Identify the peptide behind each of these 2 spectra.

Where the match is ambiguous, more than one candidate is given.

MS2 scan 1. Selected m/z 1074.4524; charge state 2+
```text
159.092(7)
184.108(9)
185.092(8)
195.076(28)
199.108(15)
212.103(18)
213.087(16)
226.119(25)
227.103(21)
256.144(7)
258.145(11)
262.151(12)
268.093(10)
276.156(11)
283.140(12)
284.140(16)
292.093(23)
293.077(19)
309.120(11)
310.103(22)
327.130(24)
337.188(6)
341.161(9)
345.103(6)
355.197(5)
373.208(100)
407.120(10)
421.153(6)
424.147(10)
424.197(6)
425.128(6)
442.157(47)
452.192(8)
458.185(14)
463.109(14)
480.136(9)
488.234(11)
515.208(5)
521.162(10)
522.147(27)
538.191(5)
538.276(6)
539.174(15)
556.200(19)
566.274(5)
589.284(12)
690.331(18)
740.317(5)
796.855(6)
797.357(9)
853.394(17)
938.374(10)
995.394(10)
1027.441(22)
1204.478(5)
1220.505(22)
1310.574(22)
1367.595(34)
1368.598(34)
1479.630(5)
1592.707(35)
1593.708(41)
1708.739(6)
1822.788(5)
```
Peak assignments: 276.156 y2 +EK | 373.208 y3 +P | 488.234 y4 +D | 589.284 y5 +T | 690.331 y6 +T | 853.394 y7 +Y | 1027.441 y8 +C[+71.0371] | 1310.574 y10 +PW | 1367.595 y11 +G | 1592.707 y13 +PQ | 796.855 y13++ | 212.103 b2 +NP | 327.130 b3 +D | 556.200 b5 +ND | 258.145 y2-H2O | 355.197 y3-H2O | 195.076 b2-NH3 | 309.120 b3-H2O | 310.103 b3-NH3 | 424.147 b4-NH3 | 538.191 b5-H2O | 539.174 b5-NH3 | 184.108 a2 | 185.092 internal PD-CO | 199.108 internal PE-CO | 213.087 internal PD | 226.119 internal PQ | 227.103 internal PE | 256.144 internal PW-CO | 283.140 internal PQG | 284.140 internal PW | 341.161 internal GPW | 345.103 internal DND | 442.157 internal PDND | 458.185 internal PWC[+71.0371] | 515.208 internal GPWC[+71.0371] | 566.274 internal PQGPW | 740.317 internal PQGPWC[+71.0371] | 159.092 imm(W) | 797.357 y13++ M+1 | 1368.598 y11 M+1 | 1593.708 y13 M+1
Candidate sequences:
- NPDNDPQGPWC[+71.0371]YTTDPEK, probability 0.90
Protein: Plasminogen (PLG, P00747)
Protein positions: 154-171
Neutral mass: 2146.890 Da

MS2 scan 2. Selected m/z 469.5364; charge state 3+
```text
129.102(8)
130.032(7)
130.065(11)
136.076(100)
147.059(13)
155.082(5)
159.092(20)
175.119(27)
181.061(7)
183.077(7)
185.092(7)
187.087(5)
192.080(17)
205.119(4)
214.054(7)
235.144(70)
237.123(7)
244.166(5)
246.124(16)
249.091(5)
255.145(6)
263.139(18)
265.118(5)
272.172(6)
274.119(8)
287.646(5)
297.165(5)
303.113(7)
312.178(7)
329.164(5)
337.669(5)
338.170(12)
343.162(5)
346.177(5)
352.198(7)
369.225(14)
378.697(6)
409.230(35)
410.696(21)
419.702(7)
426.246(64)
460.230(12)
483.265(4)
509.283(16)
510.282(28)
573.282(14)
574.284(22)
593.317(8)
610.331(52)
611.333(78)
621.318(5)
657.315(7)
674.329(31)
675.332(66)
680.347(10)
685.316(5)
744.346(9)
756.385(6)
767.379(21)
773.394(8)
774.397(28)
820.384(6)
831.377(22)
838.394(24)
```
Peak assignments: 175.119 y1 +R | 312.178 y2 +H | 409.230 y3 +P | 205.119 y3++ | 510.282 y4 +T | 657.315 y5 +M[+15.9949] | 329.164 y5++ | 744.346 y6 +S | 831.377 y7 +S | 303.113 b2 +C[+71.0371]Q | 593.317 y5-CH4SO | 680.347 y6-CH4SO | 767.379 y7-CH4SO | 147.059 a1 | 159.092 imm(W)
Candidate sequences:
- C[+71.0371]QSWSSM[+15.9949]TPHR, probability 0.90
Neutral mass: 1405.587 Da

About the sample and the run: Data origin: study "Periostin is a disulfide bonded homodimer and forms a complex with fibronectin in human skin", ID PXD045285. Organism: Homo sapiens. Conditions of this sample: material: dermal fibroblasts; fraction: gel band 4; extract: silver-stained gel band, in-gel tryptic digest. The proteins had been digested by trypsin. Measured on Orbitrap Eclipse (HCD).